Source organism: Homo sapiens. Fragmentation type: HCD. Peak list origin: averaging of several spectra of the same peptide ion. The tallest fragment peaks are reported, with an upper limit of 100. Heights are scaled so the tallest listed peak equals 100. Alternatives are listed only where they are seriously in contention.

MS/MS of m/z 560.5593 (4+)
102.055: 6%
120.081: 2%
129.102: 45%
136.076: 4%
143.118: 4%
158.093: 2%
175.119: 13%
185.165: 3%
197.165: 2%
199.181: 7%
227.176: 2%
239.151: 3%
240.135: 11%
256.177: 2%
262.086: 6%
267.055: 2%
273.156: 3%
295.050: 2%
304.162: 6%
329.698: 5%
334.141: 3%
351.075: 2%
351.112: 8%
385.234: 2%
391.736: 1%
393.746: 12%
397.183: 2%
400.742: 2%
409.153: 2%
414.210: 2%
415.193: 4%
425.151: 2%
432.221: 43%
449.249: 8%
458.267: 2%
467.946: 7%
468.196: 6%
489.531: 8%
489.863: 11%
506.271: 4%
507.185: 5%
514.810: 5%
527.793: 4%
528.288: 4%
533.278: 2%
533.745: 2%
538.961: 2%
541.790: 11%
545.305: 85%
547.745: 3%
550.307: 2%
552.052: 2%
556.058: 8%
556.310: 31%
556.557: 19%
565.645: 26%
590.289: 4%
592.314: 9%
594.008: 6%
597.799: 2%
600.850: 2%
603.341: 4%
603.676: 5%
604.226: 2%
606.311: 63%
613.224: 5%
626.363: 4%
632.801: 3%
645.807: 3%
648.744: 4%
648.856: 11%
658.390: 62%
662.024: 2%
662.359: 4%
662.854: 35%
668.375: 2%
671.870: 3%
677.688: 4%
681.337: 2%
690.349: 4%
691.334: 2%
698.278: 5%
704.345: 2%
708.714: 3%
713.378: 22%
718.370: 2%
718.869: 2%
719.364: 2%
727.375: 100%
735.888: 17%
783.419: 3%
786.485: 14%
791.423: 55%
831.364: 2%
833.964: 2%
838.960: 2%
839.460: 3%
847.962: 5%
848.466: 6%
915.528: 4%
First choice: VRQLERDNAELEKLIQER
Match confidence: 0.99
Elemental formula: C94H163N31O32; Intensity explained: 72%; Source protein: Keratin, type I cuticular Ha4 (KRT34, O76011); Organism: Homo sapiens
Peak annotations: 102.055 [immonium E] | 120.081 [b2-NH3++] | 158.093 [y1-NH3] | 175.119 [y1] | 199.181 [LI-CO internal] | 227.176 [LI internal] | 239.151 [b2-NH3] | 256.177 [b2] | 273.156 [y4++] | 304.162 [y2] | 329.698 [y5++] | 385.234 [y6-NH3++] | 391.736 [b6++] | 393.746 [y6++] | 414.210 [y3-H2O] | 415.193 [y3-NH3] | 432.221 [y3] | 449.249 [b7++] | 458.267 [y7++] | 506.271 [b8++] | 514.810 [y8++] | 533.278 [b9-NH3++] | 541.790 [b9++] | 545.305 [y4] | 556.058 [parent-H2O++++] | 556.310 [parent-NH3++++] | 556.557 [parent-NH3++++ isotope] | 565.645 [b14+++] | 597.799 [b10-NH3++] | 603.341 [b15+++] | 603.676 [b15+++ isotope] | 606.311 [b10++] | 626.363 [b5] | 658.390 [y5] | 662.024 [y16+++] | 662.359 [y16+++ isotope] | 662.854 [b11++] | 671.870 [y11++] | 718.370 [b12-H2O++] | 718.869 [b12-NH3++] | 719.364 [b12-NH3++ isotope] | 727.375 [b12++] | 786.485 [y6] | 791.423 [b13++] | 838.960 [b14-H2O++] | 839.460 [b14-H2O++ isotope] | 847.962 [b14++] | 848.466 [b14++ isotope] | 915.528 [y7]